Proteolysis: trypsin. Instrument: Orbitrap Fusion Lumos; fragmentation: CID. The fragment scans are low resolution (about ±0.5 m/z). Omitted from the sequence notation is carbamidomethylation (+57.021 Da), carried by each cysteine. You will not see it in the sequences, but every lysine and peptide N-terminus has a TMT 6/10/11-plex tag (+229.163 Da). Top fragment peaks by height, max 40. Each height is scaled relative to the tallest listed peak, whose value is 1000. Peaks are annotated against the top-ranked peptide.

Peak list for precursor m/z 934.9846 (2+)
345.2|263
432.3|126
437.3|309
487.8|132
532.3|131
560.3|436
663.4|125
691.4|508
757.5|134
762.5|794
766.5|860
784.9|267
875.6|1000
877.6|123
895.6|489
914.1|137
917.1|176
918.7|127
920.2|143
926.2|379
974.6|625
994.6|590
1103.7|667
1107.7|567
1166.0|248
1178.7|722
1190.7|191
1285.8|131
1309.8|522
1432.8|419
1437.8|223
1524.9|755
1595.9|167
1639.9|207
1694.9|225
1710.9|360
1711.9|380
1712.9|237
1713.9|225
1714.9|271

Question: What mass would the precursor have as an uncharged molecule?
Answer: The calculation (m/z − 1.00728) × 2 returns 1867.955 Da.

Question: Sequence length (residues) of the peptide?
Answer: Residues: 14.

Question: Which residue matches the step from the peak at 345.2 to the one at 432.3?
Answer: The two peaks differ by 87.1; this matches serine (S), residue mass 87.0.

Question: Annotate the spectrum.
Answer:
437.3  y3
766.5  y6
895.6  y7
994.6  y8
1107.7  y9
1178.7  y10
1309.8  y11
1437.8  y12
1524.9  y13
345.2  b1
432.3  b2
560.3  b3
691.4  b4
762.5  b5
875.6  b6
974.6  b7
1103.7  b8
1190.7  b9
1432.8  b11
1595.9  b12
1694.9  b13
877.6  y7-H2O
1285.8  b10-H2O
532.3  a3
663.4  a4
926.2  prec-H2O++

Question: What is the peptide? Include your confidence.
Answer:
  DSQMALVESLEYVR (prob. 99%)

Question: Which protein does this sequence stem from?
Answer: Midasin (MDN1, Q9NU22), residues 4454 to 4467.

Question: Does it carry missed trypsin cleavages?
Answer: None were missed.